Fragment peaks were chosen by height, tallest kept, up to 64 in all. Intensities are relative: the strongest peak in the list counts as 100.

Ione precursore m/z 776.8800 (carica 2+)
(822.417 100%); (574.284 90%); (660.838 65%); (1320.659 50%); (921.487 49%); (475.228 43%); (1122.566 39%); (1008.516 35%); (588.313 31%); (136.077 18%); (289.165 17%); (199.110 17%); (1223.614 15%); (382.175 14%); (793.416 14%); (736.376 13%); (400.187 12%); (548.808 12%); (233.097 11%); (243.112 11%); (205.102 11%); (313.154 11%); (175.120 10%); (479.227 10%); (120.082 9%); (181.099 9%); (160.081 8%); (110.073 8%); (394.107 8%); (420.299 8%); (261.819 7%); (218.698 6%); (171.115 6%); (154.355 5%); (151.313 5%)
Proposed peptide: MTPTNSVSFLGENR (prob. 0.99)
Formula: C65H105N19O23S; Calculated monoisotopic mass: 1551.7351 Da; Mass error: +6.6 ppm; Matched intensity: 69%; Cleavages seen: 10 of 13; Stretches of unproven order: M1-T2, S8-F9, G11-E12
Interpreted peaks: 175.120 -> y1, 289.165 -> y2, 475.228 -> y4, 588.313 -> y5, 822.417 -> y7, 921.487 -> y8, 1008.516 -> y9, 1122.566 -> y10, 1223.614 -> y11, 1320.659 -> y12, 660.838 -> y12^2, 233.097 -> b2, 205.102 -> a2, 171.115 -> int(LG), 181.099 -> int(TP-H2O), 199.110 -> int(TP), 313.154 -> int(PTN), 400.187 -> int(PTNS), 120.082 -> Imm-F

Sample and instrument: The sample under study is from Homo sapiens. Fragmentation type: HCD.